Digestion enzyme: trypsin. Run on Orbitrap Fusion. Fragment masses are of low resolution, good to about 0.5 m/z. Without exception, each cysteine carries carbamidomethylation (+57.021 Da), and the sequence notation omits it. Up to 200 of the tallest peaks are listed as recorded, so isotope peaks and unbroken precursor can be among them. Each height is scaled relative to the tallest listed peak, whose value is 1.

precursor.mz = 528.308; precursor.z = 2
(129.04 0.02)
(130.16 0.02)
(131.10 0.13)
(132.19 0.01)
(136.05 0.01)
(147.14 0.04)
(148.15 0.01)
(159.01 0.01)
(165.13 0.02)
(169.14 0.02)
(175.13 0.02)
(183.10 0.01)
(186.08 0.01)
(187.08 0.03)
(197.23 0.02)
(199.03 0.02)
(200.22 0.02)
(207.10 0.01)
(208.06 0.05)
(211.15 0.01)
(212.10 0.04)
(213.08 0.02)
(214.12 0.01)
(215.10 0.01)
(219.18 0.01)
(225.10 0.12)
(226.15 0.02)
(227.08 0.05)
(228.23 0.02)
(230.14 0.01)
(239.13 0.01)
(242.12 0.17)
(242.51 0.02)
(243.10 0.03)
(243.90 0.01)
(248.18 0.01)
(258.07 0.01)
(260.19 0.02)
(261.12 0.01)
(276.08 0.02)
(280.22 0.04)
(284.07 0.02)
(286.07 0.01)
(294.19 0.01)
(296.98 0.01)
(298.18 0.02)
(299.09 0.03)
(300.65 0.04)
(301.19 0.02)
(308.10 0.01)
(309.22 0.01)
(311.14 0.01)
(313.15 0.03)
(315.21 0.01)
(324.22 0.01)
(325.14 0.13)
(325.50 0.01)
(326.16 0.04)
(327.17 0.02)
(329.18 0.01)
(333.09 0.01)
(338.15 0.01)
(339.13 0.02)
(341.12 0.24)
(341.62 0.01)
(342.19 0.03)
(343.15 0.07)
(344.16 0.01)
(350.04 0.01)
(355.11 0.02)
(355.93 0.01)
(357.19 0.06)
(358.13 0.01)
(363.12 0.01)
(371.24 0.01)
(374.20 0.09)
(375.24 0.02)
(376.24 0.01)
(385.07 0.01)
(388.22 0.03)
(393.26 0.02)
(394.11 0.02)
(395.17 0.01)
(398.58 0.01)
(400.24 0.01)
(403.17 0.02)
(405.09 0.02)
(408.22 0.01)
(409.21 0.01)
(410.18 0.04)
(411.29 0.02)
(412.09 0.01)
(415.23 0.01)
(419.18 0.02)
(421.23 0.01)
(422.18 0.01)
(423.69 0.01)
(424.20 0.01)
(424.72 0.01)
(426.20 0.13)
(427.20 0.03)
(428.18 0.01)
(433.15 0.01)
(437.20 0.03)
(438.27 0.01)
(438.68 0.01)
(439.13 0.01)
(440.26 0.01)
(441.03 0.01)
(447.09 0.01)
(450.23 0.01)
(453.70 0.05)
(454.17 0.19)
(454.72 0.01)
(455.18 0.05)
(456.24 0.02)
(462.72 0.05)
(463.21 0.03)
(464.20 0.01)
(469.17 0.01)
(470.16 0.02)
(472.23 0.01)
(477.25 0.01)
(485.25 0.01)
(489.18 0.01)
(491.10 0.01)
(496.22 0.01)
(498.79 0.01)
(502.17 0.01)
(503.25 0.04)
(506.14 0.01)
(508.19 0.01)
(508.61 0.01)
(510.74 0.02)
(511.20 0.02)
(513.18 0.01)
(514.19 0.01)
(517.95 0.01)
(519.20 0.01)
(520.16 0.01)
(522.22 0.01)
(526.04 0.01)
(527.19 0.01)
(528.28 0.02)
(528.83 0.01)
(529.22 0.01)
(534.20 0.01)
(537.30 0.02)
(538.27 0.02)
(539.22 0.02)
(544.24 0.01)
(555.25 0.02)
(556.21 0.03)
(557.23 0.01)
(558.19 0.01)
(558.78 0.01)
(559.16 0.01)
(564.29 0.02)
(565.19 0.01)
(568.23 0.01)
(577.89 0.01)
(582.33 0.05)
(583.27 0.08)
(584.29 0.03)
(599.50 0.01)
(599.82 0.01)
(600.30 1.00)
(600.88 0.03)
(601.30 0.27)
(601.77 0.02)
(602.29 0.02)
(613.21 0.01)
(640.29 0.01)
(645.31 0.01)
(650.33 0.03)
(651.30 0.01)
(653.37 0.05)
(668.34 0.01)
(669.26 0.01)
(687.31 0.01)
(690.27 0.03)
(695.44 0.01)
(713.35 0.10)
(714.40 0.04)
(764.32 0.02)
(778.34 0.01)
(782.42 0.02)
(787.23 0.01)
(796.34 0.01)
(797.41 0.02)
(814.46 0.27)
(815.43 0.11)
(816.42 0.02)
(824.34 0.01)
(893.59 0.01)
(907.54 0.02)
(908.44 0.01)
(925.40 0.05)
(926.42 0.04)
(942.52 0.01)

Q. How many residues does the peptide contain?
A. A total of 9 residues.

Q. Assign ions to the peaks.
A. 600.30 is y5, 814.46 is y7, 242.12 is b2, 325.14 is b3-H2O, 225.10 is b2-NH3, 815.43 is y7 M+1, 713.35 is y6, 374.20 is y3, 583.27 is y5-NH3, 343.15 is b3, 582.33 is y5-H2O, 147.14 is y1, 300.65 is y5++, 503.25 is y4, 714.40 is y6 M+1, 584.29 is y5-NH3 M+1, 129.04 is y1-H2O, 375.24 is y3 M+1

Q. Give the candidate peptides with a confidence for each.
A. LQTIPENIK (secure)